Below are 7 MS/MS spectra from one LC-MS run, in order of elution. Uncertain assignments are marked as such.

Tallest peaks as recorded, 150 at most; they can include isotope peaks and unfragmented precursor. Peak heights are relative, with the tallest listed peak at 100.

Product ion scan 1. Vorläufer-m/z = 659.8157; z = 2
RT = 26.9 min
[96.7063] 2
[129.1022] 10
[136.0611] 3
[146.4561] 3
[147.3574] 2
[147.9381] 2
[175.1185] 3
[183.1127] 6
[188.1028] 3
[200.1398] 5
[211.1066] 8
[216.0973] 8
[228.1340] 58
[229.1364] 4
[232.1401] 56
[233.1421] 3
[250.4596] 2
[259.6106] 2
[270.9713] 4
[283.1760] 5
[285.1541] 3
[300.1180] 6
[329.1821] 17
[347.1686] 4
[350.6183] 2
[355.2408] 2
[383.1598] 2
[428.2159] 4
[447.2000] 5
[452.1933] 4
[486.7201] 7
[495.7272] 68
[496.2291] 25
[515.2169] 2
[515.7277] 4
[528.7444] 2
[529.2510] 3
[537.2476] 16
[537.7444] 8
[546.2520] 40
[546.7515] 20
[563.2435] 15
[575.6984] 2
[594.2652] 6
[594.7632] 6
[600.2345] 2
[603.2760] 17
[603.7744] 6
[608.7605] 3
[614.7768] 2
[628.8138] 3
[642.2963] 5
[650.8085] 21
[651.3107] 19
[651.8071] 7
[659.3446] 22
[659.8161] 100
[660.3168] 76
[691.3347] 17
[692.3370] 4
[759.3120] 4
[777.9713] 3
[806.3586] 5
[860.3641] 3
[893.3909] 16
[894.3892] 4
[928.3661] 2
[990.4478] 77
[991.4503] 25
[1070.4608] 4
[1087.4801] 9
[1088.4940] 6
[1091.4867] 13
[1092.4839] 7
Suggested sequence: LNTPSDKSEDGR (prob. 99%)
Interpreted peaks:
175.1185 → y1
232.1401 → y2
347.1686 → y3
563.2435 → y5
691.3347 → y6
806.3586 → y7
893.3909 → y8
447.2000 → y8++
990.4478 → y9
495.7272 → y9++
1091.4867 → y10
546.2520 → y10++
603.2760 → y11++
228.1340 → b2
329.1821 → b3
1087.4801 → b10
486.7201 → y9-H2O++
537.2476 → y10-H2O++
594.2652 → y11-H2O++
594.7632 → y11-NH3++
211.1066 → b2-NH3
1070.4608 → b10-NH3
200.1398 → a2
650.8085 → precursor-H2O++
659.8161 → precursor++
188.1028 → internal-NT-CO
216.0973 → internal-NT
300.1180 → internal-PSD
428.2159 → internal-PSDK
229.1364 → b2 13C
233.1421 → y2 13C
496.2291 → y9++ 13C
537.7444 → y10-H2O++ 13C
546.7515 → y10++ 13C
603.7744 → y11++ 13C
651.3107 → precursor-H2O++ 13C
651.8071 → precursor-H2O++ 13C2
660.3168 → precursor++ 13C
692.3370 → y6 13C
894.3892 → y8 13C
991.4503 → y9 13C
1092.4839 → y10 13C

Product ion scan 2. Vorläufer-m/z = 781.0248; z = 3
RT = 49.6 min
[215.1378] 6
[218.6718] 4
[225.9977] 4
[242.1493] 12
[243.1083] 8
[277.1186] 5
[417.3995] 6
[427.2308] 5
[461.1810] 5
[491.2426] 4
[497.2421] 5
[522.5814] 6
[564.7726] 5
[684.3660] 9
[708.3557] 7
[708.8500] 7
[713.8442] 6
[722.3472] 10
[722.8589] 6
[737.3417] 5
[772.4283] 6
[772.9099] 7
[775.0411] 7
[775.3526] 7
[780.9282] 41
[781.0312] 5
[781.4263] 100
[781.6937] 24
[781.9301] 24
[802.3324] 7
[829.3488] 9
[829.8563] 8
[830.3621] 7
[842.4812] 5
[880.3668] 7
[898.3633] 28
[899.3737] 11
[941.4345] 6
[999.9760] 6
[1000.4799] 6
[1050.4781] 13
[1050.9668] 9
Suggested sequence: LQGQKEPGDQGPAHPPGADMSHS (prob. 90%)
Interpreted peaks:
243.1083 → y2
461.1810 → y4
898.3633 → y9
829.3488 → y17++
1050.4781 → y21++
242.1493 → b2
427.2308 → b4
684.3660 → b6
722.3472 → b14++
880.3668 → y9-H2O
713.8442 → b14-NH3++
775.3526 → precursor-NH3+++
829.8563 → y17++ 13C
830.3621 → y17++ 13C2
899.3737 → y9 13C

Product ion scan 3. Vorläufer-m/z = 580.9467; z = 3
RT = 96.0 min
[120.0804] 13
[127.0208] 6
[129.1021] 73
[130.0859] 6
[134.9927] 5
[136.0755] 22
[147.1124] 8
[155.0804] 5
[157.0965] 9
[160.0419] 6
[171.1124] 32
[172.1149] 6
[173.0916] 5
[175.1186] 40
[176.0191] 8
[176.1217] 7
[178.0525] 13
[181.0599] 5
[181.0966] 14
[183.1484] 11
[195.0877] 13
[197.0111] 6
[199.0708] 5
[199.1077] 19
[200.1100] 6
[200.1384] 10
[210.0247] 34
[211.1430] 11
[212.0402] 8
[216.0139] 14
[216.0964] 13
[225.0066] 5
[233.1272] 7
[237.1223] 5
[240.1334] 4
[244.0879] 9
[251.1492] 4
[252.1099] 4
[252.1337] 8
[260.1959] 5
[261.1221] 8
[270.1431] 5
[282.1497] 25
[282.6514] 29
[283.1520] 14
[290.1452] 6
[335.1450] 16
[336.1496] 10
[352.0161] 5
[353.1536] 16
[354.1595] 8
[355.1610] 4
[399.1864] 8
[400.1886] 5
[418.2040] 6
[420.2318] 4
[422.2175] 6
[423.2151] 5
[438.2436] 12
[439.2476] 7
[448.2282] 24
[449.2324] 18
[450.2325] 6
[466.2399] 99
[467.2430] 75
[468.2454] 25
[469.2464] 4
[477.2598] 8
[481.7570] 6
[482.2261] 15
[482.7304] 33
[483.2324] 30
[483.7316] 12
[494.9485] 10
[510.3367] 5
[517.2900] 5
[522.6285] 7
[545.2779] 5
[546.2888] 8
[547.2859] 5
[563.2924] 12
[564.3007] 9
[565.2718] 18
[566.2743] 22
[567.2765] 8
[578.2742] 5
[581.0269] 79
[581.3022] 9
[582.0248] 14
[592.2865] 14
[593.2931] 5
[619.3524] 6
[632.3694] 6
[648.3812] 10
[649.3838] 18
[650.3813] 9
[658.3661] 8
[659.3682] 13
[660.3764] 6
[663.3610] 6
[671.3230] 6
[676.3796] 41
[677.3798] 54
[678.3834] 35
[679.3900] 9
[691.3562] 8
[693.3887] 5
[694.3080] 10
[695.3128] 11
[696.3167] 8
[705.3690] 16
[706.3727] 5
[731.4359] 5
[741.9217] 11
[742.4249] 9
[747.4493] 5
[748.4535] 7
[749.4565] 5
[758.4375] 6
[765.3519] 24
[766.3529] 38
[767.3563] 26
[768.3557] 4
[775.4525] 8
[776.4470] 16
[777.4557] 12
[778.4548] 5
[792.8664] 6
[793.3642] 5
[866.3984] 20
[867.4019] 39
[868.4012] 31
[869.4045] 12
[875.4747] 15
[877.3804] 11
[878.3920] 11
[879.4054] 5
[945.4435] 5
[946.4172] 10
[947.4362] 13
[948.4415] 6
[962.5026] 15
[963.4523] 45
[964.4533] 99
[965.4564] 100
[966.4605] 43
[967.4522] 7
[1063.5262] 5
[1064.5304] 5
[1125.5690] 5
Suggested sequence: GVNEDTYSGILDCARK (prob. 90%)
Interpreted peaks:
147.1124 → y1
477.2598 → y4
592.2865 → y5
705.3690 → y6
875.4747 → y8
438.2436 → y8++
962.5026 → y9
481.7570 → y9++
1125.5690 → y10
563.2924 → y10++
671.3230 → y12++
792.8664 → y14++
157.0965 → b2
130.0859 → y1-NH3
129.1021 → a2
136.0755 → imm(Y)
593.2931 → y5 13C
706.3727 → y6 13C
793.3642 → y14++ 13C

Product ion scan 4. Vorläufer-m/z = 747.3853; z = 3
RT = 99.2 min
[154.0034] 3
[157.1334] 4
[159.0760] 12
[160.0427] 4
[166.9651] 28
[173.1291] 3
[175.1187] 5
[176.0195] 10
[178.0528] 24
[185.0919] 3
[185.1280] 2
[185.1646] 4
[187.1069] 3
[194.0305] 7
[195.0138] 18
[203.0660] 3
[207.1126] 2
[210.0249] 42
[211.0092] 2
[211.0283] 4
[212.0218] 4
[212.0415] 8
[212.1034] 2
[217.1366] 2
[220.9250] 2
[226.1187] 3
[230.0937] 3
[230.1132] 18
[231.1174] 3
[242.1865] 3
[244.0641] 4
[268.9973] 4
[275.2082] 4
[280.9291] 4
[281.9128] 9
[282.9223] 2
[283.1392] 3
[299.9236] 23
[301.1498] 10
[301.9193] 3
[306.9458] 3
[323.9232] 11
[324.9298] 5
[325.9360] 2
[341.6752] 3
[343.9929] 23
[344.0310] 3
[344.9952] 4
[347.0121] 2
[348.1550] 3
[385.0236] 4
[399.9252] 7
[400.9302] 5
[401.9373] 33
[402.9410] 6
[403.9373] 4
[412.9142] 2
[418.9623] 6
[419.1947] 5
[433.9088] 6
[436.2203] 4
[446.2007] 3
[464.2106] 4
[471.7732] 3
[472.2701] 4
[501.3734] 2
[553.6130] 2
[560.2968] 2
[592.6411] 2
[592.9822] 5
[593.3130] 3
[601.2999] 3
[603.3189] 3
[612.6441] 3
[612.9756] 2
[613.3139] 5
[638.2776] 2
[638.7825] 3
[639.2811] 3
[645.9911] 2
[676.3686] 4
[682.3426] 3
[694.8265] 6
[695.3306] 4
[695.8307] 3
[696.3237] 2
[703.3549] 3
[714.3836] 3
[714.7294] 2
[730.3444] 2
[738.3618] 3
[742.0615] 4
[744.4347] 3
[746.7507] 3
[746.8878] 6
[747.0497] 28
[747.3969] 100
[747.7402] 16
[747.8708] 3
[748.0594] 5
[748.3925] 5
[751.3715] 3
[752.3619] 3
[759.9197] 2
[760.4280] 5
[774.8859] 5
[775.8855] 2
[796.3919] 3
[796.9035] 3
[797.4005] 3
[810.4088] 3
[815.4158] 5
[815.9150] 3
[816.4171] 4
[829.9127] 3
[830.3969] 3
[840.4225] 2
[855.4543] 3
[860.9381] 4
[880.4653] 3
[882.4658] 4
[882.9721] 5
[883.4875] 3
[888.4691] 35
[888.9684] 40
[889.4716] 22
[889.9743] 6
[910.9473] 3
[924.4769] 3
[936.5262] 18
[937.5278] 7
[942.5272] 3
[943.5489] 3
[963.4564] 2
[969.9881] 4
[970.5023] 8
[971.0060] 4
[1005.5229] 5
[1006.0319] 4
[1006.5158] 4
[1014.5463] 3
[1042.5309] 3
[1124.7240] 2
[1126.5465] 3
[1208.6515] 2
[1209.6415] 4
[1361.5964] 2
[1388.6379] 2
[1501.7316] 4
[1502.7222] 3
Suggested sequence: TGAAYPC(+57.02)FC(+57.02)SPQRLELLKK at M+1 (prob. 90%)
Interpreted peaks:
275.2082 → y2
501.3734 → y4
1124.7240 → y9
759.9197 → y12++
888.4691 → y14++
969.9881 → y15++
1005.5229 → y16++
159.0760 → b2
230.1132 → b3
301.1498 → b4
464.2106 → b5
212.1034 → b3-H2O
283.1392 → b4-H2O
446.2007 → b5-H2O
436.2203 → a5
747.0497 → precursor+++
231.1174 → b3 13C
760.4280 → y12++ 13C
888.9684 → y14++ 13C
889.4716 → y14++ 13C2
889.9743 → y14++ 13C3
1006.0319 → y16++ 13C

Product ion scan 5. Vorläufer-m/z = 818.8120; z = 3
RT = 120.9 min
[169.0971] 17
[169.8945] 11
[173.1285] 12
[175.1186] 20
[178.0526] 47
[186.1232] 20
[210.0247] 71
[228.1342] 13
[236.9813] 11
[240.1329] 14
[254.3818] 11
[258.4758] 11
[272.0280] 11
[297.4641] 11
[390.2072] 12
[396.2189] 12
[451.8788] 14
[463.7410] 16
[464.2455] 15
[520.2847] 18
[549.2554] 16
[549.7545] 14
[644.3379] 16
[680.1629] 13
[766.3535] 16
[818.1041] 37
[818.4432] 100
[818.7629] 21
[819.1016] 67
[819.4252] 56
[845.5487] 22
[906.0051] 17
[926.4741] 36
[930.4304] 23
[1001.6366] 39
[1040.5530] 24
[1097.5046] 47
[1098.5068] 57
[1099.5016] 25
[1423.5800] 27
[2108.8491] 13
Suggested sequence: EGVKVMPNAIVQSVGVSSGKLLIK at M+1 (prob. 60%)
Interpreted peaks:
845.5487 → y8
1001.6366 → y10
644.3379 → b6
926.4741 → b9
463.7410 → b9++
520.2847 → b10++
396.2189 → b4-H2O
464.2455 → b9++ 13C

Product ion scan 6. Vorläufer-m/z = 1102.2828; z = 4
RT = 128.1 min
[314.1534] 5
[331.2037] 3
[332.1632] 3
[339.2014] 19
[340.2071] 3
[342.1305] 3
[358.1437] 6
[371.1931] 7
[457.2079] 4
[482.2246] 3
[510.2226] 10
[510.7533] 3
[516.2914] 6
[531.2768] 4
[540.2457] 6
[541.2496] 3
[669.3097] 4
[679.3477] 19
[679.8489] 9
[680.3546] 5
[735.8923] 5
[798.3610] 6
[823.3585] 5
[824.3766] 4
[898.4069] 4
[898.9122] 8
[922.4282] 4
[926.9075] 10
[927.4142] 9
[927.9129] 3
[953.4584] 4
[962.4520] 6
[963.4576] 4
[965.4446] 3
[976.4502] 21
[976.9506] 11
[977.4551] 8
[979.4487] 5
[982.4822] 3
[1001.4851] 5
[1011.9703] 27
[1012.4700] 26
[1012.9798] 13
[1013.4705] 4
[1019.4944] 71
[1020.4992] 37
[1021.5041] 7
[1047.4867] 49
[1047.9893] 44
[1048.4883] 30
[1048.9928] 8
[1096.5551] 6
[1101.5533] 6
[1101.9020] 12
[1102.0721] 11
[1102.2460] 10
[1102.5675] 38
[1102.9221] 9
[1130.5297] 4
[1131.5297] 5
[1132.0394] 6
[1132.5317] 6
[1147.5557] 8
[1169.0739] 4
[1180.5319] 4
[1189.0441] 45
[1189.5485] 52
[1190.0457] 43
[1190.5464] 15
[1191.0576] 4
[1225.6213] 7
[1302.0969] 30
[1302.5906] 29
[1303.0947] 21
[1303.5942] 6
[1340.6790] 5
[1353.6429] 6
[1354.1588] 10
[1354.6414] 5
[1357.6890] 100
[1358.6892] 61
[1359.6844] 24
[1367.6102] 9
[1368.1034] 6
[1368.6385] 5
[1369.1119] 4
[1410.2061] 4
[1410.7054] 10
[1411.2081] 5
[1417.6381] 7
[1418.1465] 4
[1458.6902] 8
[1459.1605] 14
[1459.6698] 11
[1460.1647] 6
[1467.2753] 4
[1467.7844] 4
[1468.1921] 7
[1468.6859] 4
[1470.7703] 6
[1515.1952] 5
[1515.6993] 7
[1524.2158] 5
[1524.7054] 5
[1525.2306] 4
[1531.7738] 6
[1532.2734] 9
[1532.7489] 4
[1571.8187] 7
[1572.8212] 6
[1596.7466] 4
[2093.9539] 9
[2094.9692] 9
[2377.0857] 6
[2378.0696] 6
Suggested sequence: SYVFYRHQQEQEAEGVAAPADPEMVTLPLQPSSTMGQVGR at M+2 (prob. 90%)
Interpreted peaks:
331.2037 → y3
516.2914 → y5
922.4282 → y9
1019.4944 → y10
1147.5557 → y11
1357.6890 → y13
679.3477 → y13++
1470.7703 → y14
735.8923 → y14++
1571.8187 → y15
953.4584 → b7
798.3610 → b12++
898.4069 → b14++
926.9075 → b15++
976.4502 → b16++
1011.9703 → b17++
2093.9539 → b18
1047.4867 → b18++
1131.5297 → b20++
2377.0857 → b21
1189.0441 → b21++
1302.0969 → b23++
1367.6102 → b24++
1524.2158 → b27++
1001.4851 → y10-H2O
1130.5297 → y11-NH3
1340.6790 → y13-NH3
332.1632 → b3-H2O
1180.5319 → b21-NH3++
1459.1605 → b26-NH3++
1515.1952 → b27-H2O++
339.2014 → internal-PLQ
342.1305 → internal-DPE
358.1437 → internal-PEM
457.2079 → internal-PEMV
510.2226 → internal-PADPE
340.2071 → internal-PLQ 13C
679.8489 → y13++ 13C
680.3546 → y13++ 13C2
898.9122 → b14++ 13C
927.4142 → b15++ 13C
927.9129 → b15++ 13C2
976.9506 → b16++ 13C
977.4551 → b16++ 13C2
1012.4700 → b17++ 13C
1012.9798 → b17++ 13C2
1020.4992 → y10 13C
1021.5041 → y10 13C2
1047.9893 → b18++ 13C
1048.4883 → b18++ 13C2
1048.9928 → b18++ 13C3
1132.0394 → b20++ 13C
1132.5317 → b20++ 13C2
1189.5485 → b21++ 13C
1190.0457 → b21++ 13C2
1190.5464 → b21++ 13C3
1302.5906 → b23++ 13C
1303.0947 → b23++ 13C2
1303.5942 → b23++ 13C3
1358.6892 → y13 13C
1359.6844 → y13 13C2
1368.1034 → b24++ 13C
1459.6698 → b26-NH3++ 13C
1460.1647 → b26-NH3++ 13C2
1515.6993 → b27-H2O++ 13C
1524.7054 → b27++ 13C
1572.8212 → y15 13C
2094.9692 → b18 13C
2378.0696 → b21 13C

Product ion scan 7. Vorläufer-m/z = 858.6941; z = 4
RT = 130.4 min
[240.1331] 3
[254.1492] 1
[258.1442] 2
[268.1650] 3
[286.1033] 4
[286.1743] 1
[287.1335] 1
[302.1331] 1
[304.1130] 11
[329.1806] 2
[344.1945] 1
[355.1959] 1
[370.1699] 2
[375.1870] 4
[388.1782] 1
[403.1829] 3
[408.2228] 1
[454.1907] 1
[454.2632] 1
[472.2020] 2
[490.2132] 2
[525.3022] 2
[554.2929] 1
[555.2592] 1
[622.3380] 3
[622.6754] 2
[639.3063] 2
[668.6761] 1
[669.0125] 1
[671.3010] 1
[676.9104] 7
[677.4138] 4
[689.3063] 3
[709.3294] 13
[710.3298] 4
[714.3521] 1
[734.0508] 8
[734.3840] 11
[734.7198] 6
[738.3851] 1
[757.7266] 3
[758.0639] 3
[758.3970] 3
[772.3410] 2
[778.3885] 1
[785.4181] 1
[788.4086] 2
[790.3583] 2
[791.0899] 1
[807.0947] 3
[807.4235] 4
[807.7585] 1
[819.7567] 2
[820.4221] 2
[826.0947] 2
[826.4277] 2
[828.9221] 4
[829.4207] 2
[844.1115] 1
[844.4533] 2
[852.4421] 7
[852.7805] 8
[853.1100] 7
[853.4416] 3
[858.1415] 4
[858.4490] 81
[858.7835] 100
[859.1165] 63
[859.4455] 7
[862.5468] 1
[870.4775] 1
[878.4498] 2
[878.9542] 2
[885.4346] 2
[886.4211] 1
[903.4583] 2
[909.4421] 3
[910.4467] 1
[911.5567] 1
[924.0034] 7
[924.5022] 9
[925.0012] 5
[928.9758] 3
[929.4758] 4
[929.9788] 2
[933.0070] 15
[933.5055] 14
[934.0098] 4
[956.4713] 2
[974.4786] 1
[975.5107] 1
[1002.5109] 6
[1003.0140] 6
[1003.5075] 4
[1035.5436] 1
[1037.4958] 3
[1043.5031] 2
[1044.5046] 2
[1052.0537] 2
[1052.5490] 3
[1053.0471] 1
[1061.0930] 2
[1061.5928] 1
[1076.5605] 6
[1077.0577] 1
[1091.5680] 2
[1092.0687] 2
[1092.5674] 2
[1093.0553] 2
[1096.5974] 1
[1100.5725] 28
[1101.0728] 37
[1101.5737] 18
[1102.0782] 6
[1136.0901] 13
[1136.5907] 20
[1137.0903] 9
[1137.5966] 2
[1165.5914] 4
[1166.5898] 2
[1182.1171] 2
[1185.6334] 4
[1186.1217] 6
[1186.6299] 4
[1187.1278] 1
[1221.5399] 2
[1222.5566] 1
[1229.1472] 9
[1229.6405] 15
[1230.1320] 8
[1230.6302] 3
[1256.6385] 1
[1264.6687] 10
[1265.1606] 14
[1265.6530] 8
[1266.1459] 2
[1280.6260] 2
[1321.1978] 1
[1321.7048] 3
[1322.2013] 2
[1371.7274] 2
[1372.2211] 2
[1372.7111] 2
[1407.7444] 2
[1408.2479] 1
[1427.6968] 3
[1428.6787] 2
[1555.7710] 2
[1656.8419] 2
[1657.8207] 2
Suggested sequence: TSDVSQATLASVAPVFTVTKFDKQGNVTSFER at M+1 (prob. 99%)
Interpreted peaks:
639.3063 → y5
738.3851 → y6
909.4421 → y8
1037.4958 → y9
1165.5914 → y10
1280.6260 → y11
1427.6968 → y12
714.3521 → y12++
1555.7710 → y13
778.3885 → y13++
1656.8419 → y14
828.9221 → y14++
878.4498 → y15++
928.9758 → y16++
1002.5109 → y17++
668.6761 → y17+++
1052.0537 → y18++
1100.5725 → y19++
734.0508 → y19+++
1136.0901 → y20++
757.7266 → y20+++
1185.6334 → y21++
1229.1472 → y22++
819.7567 → y22+++
1264.6687 → y23++
1321.1978 → y24++
1371.7274 → y25++
304.1130 → b3
403.1829 → b4
490.2132 → b5
689.3063 → b7
790.3583 → b8
903.4583 → b9
974.4786 → b10
287.1335 → y2-NH3
820.4221 → y14-NH3++
1091.5680 → y19-H2O++
286.1033 → b3-H2O
472.2020 → b5-H2O
671.3010 → b7-H2O
772.3410 → b8-H2O
885.4346 → b9-H2O
886.4211 → b9-NH3
956.4713 → b10-H2O
1043.5031 → b11-H2O
1657.8207 → b17-H2O
375.1870 → a4
240.1331 → internal-ASV-H2O
258.1442 → internal-ASV
268.1650 → internal-VAP
286.1743 → internal-ATL
302.1331 → internal-SDV
329.1806 → internal-ASVA
344.1945 → internal-PVF
355.1959 → internal-SVAP
669.0125 → y17+++ 13C
734.3840 → y19+++ 13C
734.7198 → y19+++ 13C2
758.0639 → y20+++ 13C
758.3970 → y20+++ 13C2
829.4207 → y14++ 13C
878.9542 → y15++ 13C
910.4467 → y8 13C
929.4758 → y16++ 13C
929.9788 → y16++ 13C2
1003.0140 → y17++ 13C
1003.5075 → y17++ 13C2
1044.5046 → b11-H2O 13C
1052.5490 → y18++ 13C
1053.0471 → y18++ 13C2
1092.0687 → y19-H2O++ 13C
1092.5674 → y19-H2O++ 13C2
1101.0728 → y19++ 13C
1101.5737 → y19++ 13C2
1102.0782 → y19++ 13C3
1136.5907 → y20++ 13C
1137.0903 → y20++ 13C2
1137.5966 → y20++ 13C3
1166.5898 → y10 13C
1229.6405 → y22++ 13C
1230.1320 → y22++ 13C2
1230.6302 → y22++ 13C3
1265.1606 → y23++ 13C
1265.6530 → y23++ 13C2
1266.1459 → y23++ 13C3
1321.7048 → y24++ 13C
1322.2013 → y24++ 13C2
1372.2211 → y25++ 13C
1372.7111 → y25++ 13C2

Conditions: Species in the dataset: Homo sapiens and Mus musculus. Digestion protease: trypsin. The experiment used Q Exactive as its mass spectrometer.